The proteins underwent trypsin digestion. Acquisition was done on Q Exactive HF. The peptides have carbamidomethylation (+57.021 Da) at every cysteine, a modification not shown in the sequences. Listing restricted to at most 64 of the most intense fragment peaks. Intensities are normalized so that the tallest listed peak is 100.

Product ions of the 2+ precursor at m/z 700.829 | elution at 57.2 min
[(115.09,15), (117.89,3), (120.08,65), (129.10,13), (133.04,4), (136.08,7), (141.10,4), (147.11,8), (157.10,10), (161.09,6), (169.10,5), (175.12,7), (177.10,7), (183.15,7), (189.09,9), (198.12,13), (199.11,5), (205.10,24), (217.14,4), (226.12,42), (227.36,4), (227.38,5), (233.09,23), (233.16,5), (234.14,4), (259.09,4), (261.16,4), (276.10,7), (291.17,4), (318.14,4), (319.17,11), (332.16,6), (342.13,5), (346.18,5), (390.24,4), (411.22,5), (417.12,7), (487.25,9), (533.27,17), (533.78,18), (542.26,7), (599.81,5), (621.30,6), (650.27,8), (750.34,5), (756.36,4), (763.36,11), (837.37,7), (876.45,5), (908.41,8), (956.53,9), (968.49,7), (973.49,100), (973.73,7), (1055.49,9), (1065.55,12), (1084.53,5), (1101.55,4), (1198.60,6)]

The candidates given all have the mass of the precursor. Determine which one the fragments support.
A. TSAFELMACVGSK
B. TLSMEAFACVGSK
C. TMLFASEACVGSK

C, namely TMLFASEACVGSK. Series b and y, matched ions: 6 for A, 5 for B and 11 for C.

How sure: 0.99
Marked peaks: F immonium = 120.08; y1-H2O = 129.10; C(cam) immonium = 133.04; y1 = 147.11; a2 = 205.10; b2 = 233.09; y2 = 234.14; y3 = 291.17; b3 = 346.18; y4 = 390.24; y6 = 621.30; y7 = 750.34; y8 = 837.37; y9 = 908.41; y10 = 1055.49